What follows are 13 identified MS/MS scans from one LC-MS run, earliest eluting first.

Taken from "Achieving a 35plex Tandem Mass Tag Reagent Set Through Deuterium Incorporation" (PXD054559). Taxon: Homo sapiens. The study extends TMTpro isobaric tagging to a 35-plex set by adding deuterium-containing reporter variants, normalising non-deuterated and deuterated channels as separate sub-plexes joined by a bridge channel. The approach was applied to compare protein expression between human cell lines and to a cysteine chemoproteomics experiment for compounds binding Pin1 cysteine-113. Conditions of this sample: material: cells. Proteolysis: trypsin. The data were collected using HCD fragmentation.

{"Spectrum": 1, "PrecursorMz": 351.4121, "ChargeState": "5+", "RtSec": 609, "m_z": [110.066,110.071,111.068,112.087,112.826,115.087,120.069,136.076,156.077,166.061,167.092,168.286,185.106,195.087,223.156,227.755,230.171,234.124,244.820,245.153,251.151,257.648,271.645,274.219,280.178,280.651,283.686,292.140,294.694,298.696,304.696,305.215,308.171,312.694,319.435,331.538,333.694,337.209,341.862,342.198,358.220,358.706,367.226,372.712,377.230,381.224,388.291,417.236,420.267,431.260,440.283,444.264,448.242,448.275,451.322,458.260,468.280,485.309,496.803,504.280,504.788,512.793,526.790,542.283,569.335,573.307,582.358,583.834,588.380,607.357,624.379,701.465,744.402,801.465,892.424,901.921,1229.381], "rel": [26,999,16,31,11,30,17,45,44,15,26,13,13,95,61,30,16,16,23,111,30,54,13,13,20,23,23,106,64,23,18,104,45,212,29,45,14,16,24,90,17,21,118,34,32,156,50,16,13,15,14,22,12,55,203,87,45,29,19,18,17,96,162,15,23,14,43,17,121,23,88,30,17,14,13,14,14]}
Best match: (tmtpro)-YRHPGHIHK(tmtpro)
Reliability: 0.99
Runners-up: none found
Species: Homo sapiens
Fragment matches: y1 = 451.322; y2 = 588.380; y2 2+ = 294.694; y3 = 701.465; y4 3+ = 280.178; y5 2+ = 448.275; y6 2+ = 496.803; y6 3+ = 331.538; b1 = 468.280; b2 = 624.379; b2 2+ = 312.694; b3 2+ = 381.224; b5 2+ = 458.260; b6 2+ = 526.790; b2-NH3 = 607.357; b3-NH3 2+ = 372.712; a1 = 440.283; GH-CO internal = 167.092; GH internal = 195.087; HI-CO internal = 223.156; HI internal = 251.151; HPG internal = 292.140; GHI internal = 308.171; RHPG internal = 448.242; PGHIH internal = 542.283; H immonium = 110.071; R-NH3 immonium = 112.087; Y immonium = 136.076; cleaved tag = 305.215

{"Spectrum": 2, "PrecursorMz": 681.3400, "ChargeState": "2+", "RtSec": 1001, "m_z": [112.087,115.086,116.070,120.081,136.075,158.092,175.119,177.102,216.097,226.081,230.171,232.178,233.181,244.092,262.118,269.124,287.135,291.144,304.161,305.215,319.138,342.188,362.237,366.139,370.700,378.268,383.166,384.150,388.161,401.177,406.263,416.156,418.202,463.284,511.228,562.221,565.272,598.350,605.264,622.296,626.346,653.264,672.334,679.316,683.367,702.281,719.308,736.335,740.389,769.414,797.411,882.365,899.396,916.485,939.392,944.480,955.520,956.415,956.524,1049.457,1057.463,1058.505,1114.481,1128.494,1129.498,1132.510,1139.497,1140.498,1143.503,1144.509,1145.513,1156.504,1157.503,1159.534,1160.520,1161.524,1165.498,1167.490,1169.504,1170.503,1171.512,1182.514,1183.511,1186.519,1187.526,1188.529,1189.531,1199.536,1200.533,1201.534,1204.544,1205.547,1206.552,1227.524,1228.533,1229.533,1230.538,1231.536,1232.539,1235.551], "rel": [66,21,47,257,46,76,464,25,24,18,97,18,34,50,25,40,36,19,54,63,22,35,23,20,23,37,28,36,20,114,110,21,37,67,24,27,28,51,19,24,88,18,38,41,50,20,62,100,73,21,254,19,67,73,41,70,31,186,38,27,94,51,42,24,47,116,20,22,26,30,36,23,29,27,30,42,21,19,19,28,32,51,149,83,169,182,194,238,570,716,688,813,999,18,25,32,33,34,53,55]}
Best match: (tmtpro)-TGYGGGFNER
Reliability: 0.99
Runners-up: none found
Species: Homo sapiens
Fragment matches: y1 = 175.119; y2 = 304.161; y3 = 418.202; y4 = 565.272; y5 = 622.296; y6 = 679.316; y7 = 736.335; y8 = 899.396; y9 = 956.415; b1 = 406.263; b2 = 463.284; b3 = 626.346; b4 = 683.367; b5 = 740.389; b6 = 797.411; b7 = 944.480; y1-NH3 = 158.092; y2-NH3 = 287.135; y3-NH3 = 401.177; y5-NH3 = 605.264; y7-NH3 = 719.308; y8-NH3 = 882.365; y9-NH3 = 939.392; a1 = 378.268; a3 = 598.350; a6 = 769.414; a7 = 916.485; prec-H2O 2+ = 672.334; GGF internal = 262.118; GFN internal = 319.138; R-NH3 immonium = 112.087; F immonium = 120.081; Y immonium = 136.075; cleaved tag = 305.215

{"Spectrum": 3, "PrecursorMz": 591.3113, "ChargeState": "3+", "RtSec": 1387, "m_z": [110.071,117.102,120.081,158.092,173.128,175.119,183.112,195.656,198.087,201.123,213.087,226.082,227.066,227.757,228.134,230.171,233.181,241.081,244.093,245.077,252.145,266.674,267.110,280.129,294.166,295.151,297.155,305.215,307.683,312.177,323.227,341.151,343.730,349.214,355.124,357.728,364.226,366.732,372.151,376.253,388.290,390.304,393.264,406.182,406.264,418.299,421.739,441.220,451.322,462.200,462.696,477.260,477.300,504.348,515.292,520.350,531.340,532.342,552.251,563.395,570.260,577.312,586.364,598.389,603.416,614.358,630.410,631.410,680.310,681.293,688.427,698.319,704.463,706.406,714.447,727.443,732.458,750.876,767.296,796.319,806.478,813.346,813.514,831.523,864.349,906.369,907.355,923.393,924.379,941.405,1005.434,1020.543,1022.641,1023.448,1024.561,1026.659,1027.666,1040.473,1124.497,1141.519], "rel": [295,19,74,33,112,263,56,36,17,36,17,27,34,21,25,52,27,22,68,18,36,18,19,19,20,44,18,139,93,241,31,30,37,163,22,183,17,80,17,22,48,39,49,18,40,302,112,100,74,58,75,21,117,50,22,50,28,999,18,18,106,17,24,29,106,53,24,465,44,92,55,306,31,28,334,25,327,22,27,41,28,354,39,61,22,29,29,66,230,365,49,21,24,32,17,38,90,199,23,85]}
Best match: (tmtpro)-LNVTVQDQEEHR
Reliability: 0.99
Runners-up: none found
Species: Homo sapiens
Fragment matches: y1 = 175.119; y2 = 312.177; y3 = 441.220; y4 = 570.260; y5 = 698.319; y6 = 813.346; y7 = 941.405; y8 = 1040.473; y9 = 1141.519; b1 = 418.299; b2 = 532.342; b3 = 631.410; b4 = 732.458; b5 = 831.523; y1-NH3 = 158.092; y2-H2O = 294.166; y2-NH3 = 295.151; y4-H2O = 552.251; y5-H2O = 680.310; y5-NH3 = 681.293; y5-NH3 2+ = 341.151; y6-NH3 = 796.319; y7-H2O = 923.393; y7-NH3 = 924.379; y7-H2O 2+ = 462.200; y7-NH3 2+ = 462.696; y8-NH3 = 1023.448; y9-NH3 = 1124.497; b4-H2O = 714.447; b5-H2O = 813.514; a1 = 390.304; a2 = 504.348; a3 = 603.416; a4 = 704.463; VT-CO internal = 173.128; VT-H2O internal = 183.112; VT internal = 201.123; VQ internal = 228.134; QD internal = 244.093; EH internal = 267.110; QDQ internal = 372.151; H immonium = 110.071; cleaved tag = 305.215

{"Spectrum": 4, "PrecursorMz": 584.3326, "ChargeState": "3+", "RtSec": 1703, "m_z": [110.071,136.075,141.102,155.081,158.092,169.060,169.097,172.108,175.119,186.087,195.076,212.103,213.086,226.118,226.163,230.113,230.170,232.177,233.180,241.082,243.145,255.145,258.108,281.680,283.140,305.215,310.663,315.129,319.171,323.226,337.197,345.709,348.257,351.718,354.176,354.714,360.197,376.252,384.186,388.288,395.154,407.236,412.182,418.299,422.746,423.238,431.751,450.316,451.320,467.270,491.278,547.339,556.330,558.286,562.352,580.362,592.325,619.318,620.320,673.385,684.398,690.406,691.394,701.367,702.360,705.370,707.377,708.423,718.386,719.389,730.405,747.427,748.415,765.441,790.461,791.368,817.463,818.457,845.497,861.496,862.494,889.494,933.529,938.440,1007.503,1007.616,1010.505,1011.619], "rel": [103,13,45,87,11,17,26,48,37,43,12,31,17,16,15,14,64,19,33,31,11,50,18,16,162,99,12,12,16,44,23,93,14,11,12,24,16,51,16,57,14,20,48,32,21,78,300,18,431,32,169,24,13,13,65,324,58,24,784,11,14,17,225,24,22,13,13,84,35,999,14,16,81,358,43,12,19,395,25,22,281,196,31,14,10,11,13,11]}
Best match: (tmtpro)-ADEVVAPGQEK(tmtpro)
Reliability: 0.99
Runners-up: none found
Species: Homo sapiens
Fragment matches: y1 = 451.320; y1 2+ = 226.163; y2 = 580.362; y3 = 708.423; y3 2+ = 354.714; y4 = 765.441; y5 = 862.494; y5 2+ = 431.751; y6 = 933.529; y6 2+ = 467.270; b1 = 376.252; b2 = 491.278; b3 = 620.320; b4 = 719.389; b5 = 818.457; b6 = 889.494; y2-H2O = 562.352; y2-H2O 2+ = 281.680; y3-H2O = 690.406; y3-NH3 = 691.394; y3-H2O 2+ = 345.709; y4-H2O = 747.427; y4-NH3 = 748.415; y5-H2O 2+ = 422.746; y5-NH3 2+ = 423.238; a1 = 348.257; a3 = 592.325; a5 = 790.461; a6 = 861.496; AP-CO internal = 141.102; PG internal = 155.081; GQ-CO internal = 158.092; AP internal = 169.097; GQ internal = 186.087; APG internal = 226.118; QE-CO internal = 230.113; QE internal = 258.108; PGQ internal = 283.140; GQE internal = 315.129; APGQ internal = 354.176; PGQE internal = 412.182; cleaved tag = 305.215

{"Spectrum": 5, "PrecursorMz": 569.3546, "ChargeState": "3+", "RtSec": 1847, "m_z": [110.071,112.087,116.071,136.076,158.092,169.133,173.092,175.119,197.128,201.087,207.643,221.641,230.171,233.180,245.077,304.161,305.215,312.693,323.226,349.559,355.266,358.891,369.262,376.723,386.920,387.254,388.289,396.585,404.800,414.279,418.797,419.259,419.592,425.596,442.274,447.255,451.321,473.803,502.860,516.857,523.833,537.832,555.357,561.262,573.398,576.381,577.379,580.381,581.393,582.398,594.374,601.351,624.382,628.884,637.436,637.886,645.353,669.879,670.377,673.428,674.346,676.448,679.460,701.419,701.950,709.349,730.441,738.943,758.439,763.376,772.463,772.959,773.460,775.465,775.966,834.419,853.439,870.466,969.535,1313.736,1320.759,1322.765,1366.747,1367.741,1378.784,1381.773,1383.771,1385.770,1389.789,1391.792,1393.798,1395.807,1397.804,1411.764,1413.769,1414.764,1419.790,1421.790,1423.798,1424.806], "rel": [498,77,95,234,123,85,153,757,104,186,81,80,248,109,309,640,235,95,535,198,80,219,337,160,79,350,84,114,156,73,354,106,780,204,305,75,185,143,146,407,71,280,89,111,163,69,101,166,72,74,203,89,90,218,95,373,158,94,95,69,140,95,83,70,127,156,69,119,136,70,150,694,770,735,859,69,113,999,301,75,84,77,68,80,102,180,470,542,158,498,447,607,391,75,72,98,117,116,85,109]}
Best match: (tmtpro)-K(tmtpro)VPVIQEER
Reliability: 0.99
Runners-up: none found
Species: Homo sapiens
Fragment matches: y1 = 175.119; y2 = 304.161; y4 = 561.262; y5 = 674.346; y7 = 870.466; y8 = 969.535; b1 2+ = 369.262; b2 2+ = 418.797; b4 2+ = 516.857; b5 2+ = 573.398; b7 2+ = 701.950; y1-NH3 = 158.092; y7-NH3 = 853.439; R-NH3 immonium = 112.087; cleaved tag = 305.215

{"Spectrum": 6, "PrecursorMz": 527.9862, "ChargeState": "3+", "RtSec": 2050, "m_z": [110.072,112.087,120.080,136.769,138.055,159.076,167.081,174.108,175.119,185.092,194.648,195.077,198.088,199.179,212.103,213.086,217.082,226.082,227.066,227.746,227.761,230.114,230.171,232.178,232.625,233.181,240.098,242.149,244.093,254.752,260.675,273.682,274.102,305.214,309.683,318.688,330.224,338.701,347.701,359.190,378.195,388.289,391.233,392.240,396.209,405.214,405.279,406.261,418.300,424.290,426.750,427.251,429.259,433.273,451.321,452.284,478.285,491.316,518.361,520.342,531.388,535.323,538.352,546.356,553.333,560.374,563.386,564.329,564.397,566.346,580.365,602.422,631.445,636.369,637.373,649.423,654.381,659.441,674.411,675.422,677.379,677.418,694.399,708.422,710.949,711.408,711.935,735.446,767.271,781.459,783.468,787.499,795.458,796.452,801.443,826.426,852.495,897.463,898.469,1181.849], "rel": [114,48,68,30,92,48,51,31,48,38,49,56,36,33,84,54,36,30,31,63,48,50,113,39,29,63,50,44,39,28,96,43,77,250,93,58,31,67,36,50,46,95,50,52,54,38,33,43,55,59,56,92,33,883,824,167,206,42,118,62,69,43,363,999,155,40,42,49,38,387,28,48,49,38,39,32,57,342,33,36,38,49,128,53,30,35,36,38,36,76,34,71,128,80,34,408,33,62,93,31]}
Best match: (tmtpro)-QLLQTQDK(tmtpro)
Reliability: 0.99
Runners-up: none found
Species: Homo sapiens
Fragment matches: y1 = 451.321; y2 = 566.346; y3 = 694.399; y3 2+ = 347.701; y4 = 795.458; b1 = 433.273; b2 = 546.356; b3 = 659.441; b4 = 787.499; y3-NH3 = 677.379; y3-H2O 2+ = 338.701; a1 = 405.279; a2 = 518.361; a3 = 631.445; QT-H2O internal = 212.103; QT internal = 230.114; LQ internal = 242.149; QD internal = 244.093; cleaved tag = 305.214

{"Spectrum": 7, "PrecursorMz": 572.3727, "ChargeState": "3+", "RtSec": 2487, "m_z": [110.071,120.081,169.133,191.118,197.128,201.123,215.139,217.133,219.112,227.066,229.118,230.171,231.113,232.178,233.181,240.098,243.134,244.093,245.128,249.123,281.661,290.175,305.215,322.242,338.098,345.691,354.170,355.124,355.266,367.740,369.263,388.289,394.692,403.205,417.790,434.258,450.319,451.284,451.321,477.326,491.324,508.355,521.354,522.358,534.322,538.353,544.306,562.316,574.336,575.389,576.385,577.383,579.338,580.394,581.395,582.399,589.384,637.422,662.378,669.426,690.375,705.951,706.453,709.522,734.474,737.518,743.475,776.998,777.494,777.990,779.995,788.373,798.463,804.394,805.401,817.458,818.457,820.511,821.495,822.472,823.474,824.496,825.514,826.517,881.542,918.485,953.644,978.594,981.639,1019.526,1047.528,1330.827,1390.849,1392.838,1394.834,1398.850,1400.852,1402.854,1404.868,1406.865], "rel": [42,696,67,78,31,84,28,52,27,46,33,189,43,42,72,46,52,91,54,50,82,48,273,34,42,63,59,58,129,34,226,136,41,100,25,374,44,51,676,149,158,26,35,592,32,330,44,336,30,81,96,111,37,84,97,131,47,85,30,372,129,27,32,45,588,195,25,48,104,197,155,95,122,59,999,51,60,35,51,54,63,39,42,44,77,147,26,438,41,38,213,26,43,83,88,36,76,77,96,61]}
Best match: (tmtpro)-K(tmtpro)PFPVSK(tmtpro)
Reliability: 0.99
Runners-up: none found
Species: Homo sapiens
Fragment matches: y1 = 451.321; y2 = 538.353; y3 = 637.422; y4 = 734.474; y4 2+ = 367.740; y5 = 881.542; y6 = 978.594; b1 = 737.518; b1 2+ = 369.263; b2 2+ = 417.790; b3 = 981.639; b3 2+ = 491.324; b5 2+ = 589.384; a1 = 709.522; a3 = 953.644; F immonium = 120.081; cleaved tag = 305.215

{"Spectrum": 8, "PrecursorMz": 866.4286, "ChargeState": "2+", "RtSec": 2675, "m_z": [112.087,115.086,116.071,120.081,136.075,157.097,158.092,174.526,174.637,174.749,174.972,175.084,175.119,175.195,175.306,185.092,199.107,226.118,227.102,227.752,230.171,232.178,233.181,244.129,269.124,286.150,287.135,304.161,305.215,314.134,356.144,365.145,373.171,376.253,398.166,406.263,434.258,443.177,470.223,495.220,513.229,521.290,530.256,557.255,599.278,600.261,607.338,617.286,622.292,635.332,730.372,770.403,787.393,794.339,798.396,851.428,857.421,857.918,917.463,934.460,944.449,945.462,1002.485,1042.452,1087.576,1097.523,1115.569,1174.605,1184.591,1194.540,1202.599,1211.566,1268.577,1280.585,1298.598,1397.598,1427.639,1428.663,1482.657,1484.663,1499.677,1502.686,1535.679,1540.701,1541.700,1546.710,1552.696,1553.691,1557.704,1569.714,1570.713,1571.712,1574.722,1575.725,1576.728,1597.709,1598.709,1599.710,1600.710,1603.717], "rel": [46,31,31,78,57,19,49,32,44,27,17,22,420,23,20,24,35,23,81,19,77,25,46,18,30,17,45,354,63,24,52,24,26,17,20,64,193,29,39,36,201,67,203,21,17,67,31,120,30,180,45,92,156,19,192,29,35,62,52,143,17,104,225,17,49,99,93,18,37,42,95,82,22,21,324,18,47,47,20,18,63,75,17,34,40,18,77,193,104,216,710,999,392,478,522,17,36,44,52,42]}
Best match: (tmtpro)-ESNYFGLSPEER
Reliability: 0.99
Runners-up: none found
Species: Homo sapiens
Fragment matches: y1 = 175.119; y2 = 304.161; y4 = 530.256; y5 = 617.286; y6 = 730.372; y7 = 787.393; y8 = 934.460; y9 = 1097.523; y10 = 1211.566; y11 = 1298.598; b1 = 434.258; b2 = 521.290; b3 = 635.332; b4 = 798.396; b5 = 945.462; b6 = 1002.485; b7 = 1115.569; b8 = 1202.599; y1-NH3 = 158.092; y2-H2O = 286.150; y2-NH3 = 287.135; y4-NH3 = 513.229; y5-H2O = 599.278; y5-NH3 = 600.261; y10-NH3 = 1194.540; y11-H2O = 1280.585; b8-H2O = 1184.591; b11-NH3 = 1540.701; a1 = 406.263; a3 = 607.338; a4 = 770.403; a5 = 917.463; a7 = 1087.576; a8 = 1174.605; prec-H2O 2+ = 857.421; prec-NH3 2+ = 857.918; SP-CO internal = 157.097; SP internal = 185.092; PE-CO internal = 199.107; PE internal = 227.102; SPE internal = 314.134; PEE internal = 356.144; SNY internal = 365.145; SPEE internal = 443.177; R-NH3 immonium = 112.087; F immonium = 120.081; Y immonium = 136.075; cleaved tag = 305.215; b11-NH3 isotope = 1541.700

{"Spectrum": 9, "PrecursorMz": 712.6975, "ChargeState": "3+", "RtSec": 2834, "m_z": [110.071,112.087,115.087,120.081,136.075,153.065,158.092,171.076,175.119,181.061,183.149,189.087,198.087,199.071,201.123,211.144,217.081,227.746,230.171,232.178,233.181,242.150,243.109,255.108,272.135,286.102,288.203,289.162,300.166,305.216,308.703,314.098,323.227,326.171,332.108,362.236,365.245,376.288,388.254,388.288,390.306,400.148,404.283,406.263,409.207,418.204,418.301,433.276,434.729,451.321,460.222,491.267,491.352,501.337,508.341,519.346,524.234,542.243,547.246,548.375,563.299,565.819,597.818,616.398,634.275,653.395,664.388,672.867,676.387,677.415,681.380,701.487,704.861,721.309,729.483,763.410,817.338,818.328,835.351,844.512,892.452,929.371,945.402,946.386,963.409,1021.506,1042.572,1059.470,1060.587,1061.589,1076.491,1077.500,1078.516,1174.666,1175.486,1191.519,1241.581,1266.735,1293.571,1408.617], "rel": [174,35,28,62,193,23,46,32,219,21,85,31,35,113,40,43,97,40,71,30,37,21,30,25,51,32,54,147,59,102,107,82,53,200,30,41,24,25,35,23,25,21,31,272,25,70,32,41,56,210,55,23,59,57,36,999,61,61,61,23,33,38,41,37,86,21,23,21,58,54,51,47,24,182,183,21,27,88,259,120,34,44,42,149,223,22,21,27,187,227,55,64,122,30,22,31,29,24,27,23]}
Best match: (tmtpro)-TLPIDTDIQNSSEENR
Reliability: 0.99
Runners-up: none found
Species: Homo sapiens
Fragment matches: y1 = 175.119; y2 = 289.162; y3 = 418.204; y4 = 547.246; y5 = 634.275; y6 = 721.309; y7 = 835.351; y8 = 963.409; y9 = 1076.491; y10 = 1191.519; b1 = 406.263; b2 = 519.346; b3 = 616.398; b4 = 729.483; b5 = 844.512; b7 = 1060.587; y1-NH3 = 158.092; y2-NH3 = 272.135; y7-H2O = 817.338; y7-NH3 = 818.328; y8-H2O = 945.402; y8-NH3 = 946.386; y9-NH3 = 1059.470; b2-H2O = 501.337; b7-H2O = 1042.572; a2 = 491.352; a4 = 701.487; LP-CO internal = 183.149; DT-CO internal = 189.087; DT-H2O internal = 199.071; LP internal = 211.144; DT internal = 217.081; IQ internal = 242.150; QN internal = 243.109; DTD-H2O internal = 314.098; PID internal = 326.171; DTD internal = 332.108; PIDTD internal = 542.243; R-NH3 immonium = 112.087; cleaved tag = 305.216; b7 isotope = 1061.589; y9 isotope = 1077.500

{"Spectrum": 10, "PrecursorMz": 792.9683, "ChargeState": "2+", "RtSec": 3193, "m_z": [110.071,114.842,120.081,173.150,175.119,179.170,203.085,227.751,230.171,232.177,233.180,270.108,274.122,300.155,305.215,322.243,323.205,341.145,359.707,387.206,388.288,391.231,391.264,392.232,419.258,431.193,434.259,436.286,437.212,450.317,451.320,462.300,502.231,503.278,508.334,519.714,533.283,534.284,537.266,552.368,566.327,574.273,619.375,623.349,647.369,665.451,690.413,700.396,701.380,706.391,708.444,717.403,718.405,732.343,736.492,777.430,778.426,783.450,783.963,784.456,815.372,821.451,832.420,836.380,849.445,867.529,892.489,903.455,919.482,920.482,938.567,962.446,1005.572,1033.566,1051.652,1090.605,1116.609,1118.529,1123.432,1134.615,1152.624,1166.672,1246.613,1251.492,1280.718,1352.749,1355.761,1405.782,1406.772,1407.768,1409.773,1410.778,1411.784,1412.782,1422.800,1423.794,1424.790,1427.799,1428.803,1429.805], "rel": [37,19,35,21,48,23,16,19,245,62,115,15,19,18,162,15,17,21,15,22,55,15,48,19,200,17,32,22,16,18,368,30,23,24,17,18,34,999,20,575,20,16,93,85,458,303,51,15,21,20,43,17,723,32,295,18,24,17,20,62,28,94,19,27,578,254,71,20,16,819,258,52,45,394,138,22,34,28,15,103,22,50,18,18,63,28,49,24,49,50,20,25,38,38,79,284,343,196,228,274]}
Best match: (tmtpro)-NDIAMAITK(tmtpro)
Reliability: 0.99
Runners-up: none found
Species: Homo sapiens
Fragment matches: y1 = 451.320; y2 = 552.368; y3 = 665.451; y4 = 736.492; y5 = 867.529; y6 = 938.567; y7 = 1051.652; y8 = 1166.672; b1 = 419.258; b2 = 534.284; b3 = 647.369; b4 = 718.405; b5 = 849.445; b6 = 920.482; b7 = 1033.566; b8 = 1134.615; b4-H2O = 700.396; b4-NH3 = 701.380; b5-NH3 = 832.420; b6-NH3 = 903.455; b8-H2O = 1116.609; a1 = 391.264; a3 = 619.375; a4 = 690.413; a5 = 821.451; a6 = 892.489; a7 = 1005.572; prec-H2O 2+ = 783.963; prec-NH3 2+ = 784.456; AM internal = 203.085; AMA internal = 274.122; DIA internal = 300.155; IAMA internal = 387.206; DIAM internal = 431.193; cleaved tag = 305.215

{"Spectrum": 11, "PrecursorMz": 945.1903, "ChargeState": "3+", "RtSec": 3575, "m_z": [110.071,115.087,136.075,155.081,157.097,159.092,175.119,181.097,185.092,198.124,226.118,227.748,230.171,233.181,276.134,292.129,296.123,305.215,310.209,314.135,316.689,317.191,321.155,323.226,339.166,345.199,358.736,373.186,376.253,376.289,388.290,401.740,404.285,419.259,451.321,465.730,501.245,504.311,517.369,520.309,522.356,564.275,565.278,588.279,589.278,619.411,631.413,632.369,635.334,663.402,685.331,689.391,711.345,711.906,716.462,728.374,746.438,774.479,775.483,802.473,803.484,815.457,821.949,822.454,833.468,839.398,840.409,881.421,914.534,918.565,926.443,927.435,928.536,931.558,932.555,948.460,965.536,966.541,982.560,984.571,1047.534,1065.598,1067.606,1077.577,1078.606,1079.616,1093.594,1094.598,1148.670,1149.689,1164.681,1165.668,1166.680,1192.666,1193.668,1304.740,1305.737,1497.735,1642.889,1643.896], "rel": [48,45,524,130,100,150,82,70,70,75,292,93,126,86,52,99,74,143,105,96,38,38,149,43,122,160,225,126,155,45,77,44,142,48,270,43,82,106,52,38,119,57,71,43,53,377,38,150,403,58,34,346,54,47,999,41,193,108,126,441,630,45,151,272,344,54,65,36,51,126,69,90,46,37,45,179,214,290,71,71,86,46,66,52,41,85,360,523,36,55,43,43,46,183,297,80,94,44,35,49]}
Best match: (tmtpro)-AQQGLYQVPGPSPQFQSPPAK(tmtpro)
Reliability: 0.99
Runners-up: none found
Species: Homo sapiens
Fragment matches: y1 = 451.321; y2 = 522.356; y3 = 619.411; y3 2+ = 310.209; y4 = 716.462; y4 2+ = 358.736; y6 = 931.558; b1 = 376.253; b2 = 504.311; b3 = 632.369; b4 = 689.391; b5 = 802.473; b6 = 965.536; b7 = 1093.594; b8 = 1192.666; y6-NH3 = 914.534; a5 = 774.479; a7 = 1065.598; PGPS internal = 339.166; PQF internal = 373.186; PQFQ internal = 501.245; PGPSPQ internal = 564.275; PQFQS internal = 588.279; PSPQFQ internal = 685.331; Y immonium = 136.075; cleaved tag = 305.215

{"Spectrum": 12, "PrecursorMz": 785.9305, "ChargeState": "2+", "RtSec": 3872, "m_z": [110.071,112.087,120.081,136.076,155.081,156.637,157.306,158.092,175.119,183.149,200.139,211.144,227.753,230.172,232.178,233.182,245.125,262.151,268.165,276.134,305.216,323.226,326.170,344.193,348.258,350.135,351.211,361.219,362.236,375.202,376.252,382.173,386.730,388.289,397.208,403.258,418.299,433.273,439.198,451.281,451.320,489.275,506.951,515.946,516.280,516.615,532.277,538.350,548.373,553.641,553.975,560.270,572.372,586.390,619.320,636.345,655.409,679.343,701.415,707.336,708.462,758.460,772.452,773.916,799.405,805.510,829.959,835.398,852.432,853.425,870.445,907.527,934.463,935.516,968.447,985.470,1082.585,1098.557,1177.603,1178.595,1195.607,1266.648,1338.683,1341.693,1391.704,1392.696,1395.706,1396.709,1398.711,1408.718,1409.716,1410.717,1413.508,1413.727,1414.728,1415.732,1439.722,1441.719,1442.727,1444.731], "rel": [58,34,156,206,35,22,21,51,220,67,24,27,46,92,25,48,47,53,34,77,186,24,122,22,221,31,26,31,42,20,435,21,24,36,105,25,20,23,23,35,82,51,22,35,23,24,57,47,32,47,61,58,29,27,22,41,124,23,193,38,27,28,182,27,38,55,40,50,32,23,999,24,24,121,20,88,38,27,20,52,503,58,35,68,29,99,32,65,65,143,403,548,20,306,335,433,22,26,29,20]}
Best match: (tmtpro)-APLDAYFQVSR
Reliability: 0.99
Runners-up: none found
Species: Homo sapiens
Fragment matches: y1 = 175.119; y2 = 262.151; y3 = 361.219; y4 = 489.275; y5 = 636.345; y6 = 799.405; y7 = 870.445; y8 = 985.470; y9 = 1098.557; y10 = 1195.607; b1 = 376.252; b3 = 586.390; b4 = 701.415; b5 = 772.452; b6 = 935.516; b7 = 1082.585; y1-NH3 = 158.092; y2-NH3 = 245.125; y3-NH3 = 344.193; y5-NH3 = 619.320; y7-H2O = 852.432; y7-NH3 = 853.425; y8-NH3 = 968.447; y10-H2O = 1177.603; y10-NH3 = 1178.595; a1 = 348.258; PL-CO internal = 183.149; PL internal = 211.144; FQ internal = 276.134; PLD internal = 326.170; DAY internal = 350.135; FQV internal = 375.202; AYF internal = 382.173; PLDA internal = 397.208; YFQ internal = 439.198; PLDAY internal = 560.270; PLDAYF internal = 707.336; R-NH3 immonium = 112.087; F immonium = 120.081; Y immonium = 136.076; cleaved tag = 305.216

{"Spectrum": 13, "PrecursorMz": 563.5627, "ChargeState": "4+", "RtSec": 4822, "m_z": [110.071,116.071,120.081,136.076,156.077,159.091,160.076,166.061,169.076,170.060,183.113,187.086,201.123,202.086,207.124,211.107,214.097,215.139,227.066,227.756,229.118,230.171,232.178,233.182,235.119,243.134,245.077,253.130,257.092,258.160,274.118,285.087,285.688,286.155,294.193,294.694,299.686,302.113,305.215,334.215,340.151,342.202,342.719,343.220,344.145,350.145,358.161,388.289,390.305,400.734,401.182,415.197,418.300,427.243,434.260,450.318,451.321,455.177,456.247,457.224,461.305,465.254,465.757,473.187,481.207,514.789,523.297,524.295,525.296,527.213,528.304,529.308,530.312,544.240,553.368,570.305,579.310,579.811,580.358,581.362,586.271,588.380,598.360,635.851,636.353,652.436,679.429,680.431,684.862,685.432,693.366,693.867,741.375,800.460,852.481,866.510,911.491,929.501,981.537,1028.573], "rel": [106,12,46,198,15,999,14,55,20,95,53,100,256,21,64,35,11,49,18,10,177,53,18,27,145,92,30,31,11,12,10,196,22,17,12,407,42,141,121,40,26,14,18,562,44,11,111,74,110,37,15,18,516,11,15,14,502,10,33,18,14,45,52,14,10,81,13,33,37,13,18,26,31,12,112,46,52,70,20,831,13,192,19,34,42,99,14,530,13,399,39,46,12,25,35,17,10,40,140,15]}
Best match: (tmtpro)-LYVWDLEVEDPHK(tmtpro)
Reliability: 0.99
Runners-up: none found
Species: Homo sapiens
Fragment matches: y1 = 451.321; y2 = 588.380; y2 2+ = 294.694; y3 = 685.432; y3 2+ = 343.220; y4 = 800.460; y4 2+ = 400.734; y5 = 929.501; y5 2+ = 465.254; y6 = 1028.573; y6 2+ = 514.789; y7 2+ = 579.310; y8 2+ = 635.851; y9 2+ = 693.366; b1 = 418.300; b2 = 581.362; b3 = 680.431; b4 = 866.510; b5 = 981.537; y5-H2O = 911.491; y5-H2O 2+ = 456.247; y7-H2O 2+ = 570.305; a1 = 390.305; a2 = 553.368; a3 = 652.436; DL-CO internal = 201.123; PH-CO internal = 207.124; LE-CO internal = 215.139; ED-H2O internal = 227.066; DL internal = 229.118; PH internal = 235.119; LE internal = 243.134; ED internal = 245.077; VW-CO internal = 258.160; WD-CO internal = 274.118; VW internal = 286.155; WD internal = 302.113; DLE-H2O internal = 340.151; LEV internal = 342.202; VED internal = 344.145; DPH internal = 350.145; DLE internal = 358.161; VWD internal = 401.182; WDL internal = 415.197; EVED internal = 473.187; WDLE internal = 544.240; H immonium = 110.071; Y immonium = 136.076; W immonium = 159.091; cleaved tag = 305.215; y5 2+ isotope = 465.757; y7 2+ isotope = 579.811; y8 2+ isotope = 636.353; y9 2+ isotope = 693.867